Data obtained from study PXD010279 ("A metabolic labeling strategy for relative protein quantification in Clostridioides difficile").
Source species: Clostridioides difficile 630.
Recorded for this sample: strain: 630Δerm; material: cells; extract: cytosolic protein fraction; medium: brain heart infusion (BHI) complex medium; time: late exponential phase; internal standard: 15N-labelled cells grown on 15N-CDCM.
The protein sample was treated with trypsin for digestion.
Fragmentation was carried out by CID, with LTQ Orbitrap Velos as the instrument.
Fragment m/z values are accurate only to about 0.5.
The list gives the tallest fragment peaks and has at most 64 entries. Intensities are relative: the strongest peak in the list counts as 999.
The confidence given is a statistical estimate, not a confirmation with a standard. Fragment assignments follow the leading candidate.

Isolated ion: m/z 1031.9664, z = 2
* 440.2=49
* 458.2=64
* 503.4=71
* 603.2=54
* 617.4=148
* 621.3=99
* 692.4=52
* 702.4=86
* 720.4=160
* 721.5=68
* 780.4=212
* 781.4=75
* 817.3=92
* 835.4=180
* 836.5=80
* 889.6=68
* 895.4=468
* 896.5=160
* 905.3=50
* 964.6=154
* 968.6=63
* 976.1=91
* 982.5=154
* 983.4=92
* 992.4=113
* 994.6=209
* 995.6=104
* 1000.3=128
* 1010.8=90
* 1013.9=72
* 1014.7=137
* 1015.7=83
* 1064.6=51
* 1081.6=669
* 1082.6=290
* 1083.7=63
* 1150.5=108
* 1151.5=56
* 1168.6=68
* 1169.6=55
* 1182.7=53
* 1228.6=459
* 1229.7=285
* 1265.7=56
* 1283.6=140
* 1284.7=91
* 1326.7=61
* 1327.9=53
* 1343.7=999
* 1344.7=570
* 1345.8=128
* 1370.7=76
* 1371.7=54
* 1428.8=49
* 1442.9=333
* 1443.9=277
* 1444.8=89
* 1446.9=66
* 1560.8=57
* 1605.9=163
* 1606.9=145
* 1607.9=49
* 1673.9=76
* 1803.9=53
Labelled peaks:
503.4 y4
617.4 y5 +N
780.4 y6 +Y
895.4 y7 +D
994.6 y8 +V
1081.6 y9 +S
1228.6 y10 +F
1343.7 y11 +D
1442.9 y12 +V
1605.9 y13 +Y
889.6 y15++ +GD
458.2 b5
621.3 b6 +Y
720.4 b7 +V
835.4 b8 +D
982.5 b9 +F
1168.6 b11 +SV
1283.6 b12 +D
1446.9 b13 +Y
1560.8 b14 +N
1673.9 b15 +L
1064.6 y9-NH3
1326.7 y11-NH3
440.2 b5-H2O
603.2 b6-H2O
702.4 b7-H2O
817.3 b8-H2O
964.6 b9-H2O
1265.7 b12-H2O
1428.8 b13-H2O
692.4 a7
721.5 b7 M+1
781.4 y6 M+1
836.5 b8 M+1
896.5 y7 M+1
983.4 b9 M+1
995.6 y8 M+1
1082.6 y9 M+1
1169.6 b11 M+1
1229.7 y10 M+1
1284.7 b12 M+1
1327.9 y11-NH3 M+1
1344.7 y11 M+1
1443.9 y12 M+1
1606.9 y13 M+1
Plausible peptides: {"LGDGDYVDFSVDYNLENK": "near certain, 99%"}
Modified residues: none | Molecular formula: C91H131N21O34 | Calculated monoisotopic mass: 2061.9167 Da | Explained intensity: 84% | Bond coverage: 12 of 17 | Protein: Precursor of the S-layer proteins (slpA, Q183M8)